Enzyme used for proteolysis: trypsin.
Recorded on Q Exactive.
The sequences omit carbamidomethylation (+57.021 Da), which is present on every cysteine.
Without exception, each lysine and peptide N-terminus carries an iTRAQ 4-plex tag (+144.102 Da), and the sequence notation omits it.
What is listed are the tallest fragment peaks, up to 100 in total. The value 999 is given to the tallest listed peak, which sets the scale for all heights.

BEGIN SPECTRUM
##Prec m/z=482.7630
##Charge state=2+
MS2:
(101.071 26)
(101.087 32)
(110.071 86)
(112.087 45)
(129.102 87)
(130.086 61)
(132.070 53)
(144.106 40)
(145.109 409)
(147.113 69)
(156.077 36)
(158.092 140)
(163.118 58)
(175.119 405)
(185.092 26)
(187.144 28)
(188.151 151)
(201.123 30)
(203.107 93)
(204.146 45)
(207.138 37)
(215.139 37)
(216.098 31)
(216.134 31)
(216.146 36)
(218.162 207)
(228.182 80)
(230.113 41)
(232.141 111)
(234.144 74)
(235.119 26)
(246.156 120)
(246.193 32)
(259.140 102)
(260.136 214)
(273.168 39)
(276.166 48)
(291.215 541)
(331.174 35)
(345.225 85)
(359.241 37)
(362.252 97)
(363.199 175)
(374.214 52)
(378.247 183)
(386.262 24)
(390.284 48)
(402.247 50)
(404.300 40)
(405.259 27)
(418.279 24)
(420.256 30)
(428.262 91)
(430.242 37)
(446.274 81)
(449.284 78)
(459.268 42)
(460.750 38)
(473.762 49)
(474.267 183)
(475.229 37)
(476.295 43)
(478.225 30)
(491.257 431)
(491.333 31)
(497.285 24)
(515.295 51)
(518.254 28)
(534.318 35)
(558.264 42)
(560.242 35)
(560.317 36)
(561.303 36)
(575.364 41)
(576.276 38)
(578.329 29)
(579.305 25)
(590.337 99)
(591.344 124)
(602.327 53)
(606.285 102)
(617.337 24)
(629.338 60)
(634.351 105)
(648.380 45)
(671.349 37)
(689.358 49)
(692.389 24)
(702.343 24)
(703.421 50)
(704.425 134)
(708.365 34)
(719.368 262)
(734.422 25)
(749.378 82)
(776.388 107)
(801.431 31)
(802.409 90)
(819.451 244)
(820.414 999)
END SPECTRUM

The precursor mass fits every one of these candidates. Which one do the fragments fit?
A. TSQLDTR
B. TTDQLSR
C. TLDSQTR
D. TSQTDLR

C; TLDSQTR. b and y ions matched in the spectrum: 5 for A, 3 for B, 10 for C and 3 for D.

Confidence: probable
Ions assigned: imm(Q) at 101.071 | imm(R-NH3) at 112.087 | whole tag at 145.109 | y1-NH3 at 158.092 | y1 at 175.119 | a1 at 218.162 | b1 at 246.156 | y2-NH3 at 259.140 | y2 at 276.166 | b2 at 359.241 | a3 at 446.274 | prec-H2O++ at 473.762 | b3 at 474.267 | y4 at 491.257 | b4 at 561.303 | y5 at 606.285 | b5-H2O at 671.349 | b5 at 689.358 | y6-NH3 at 702.343 | y6 at 719.368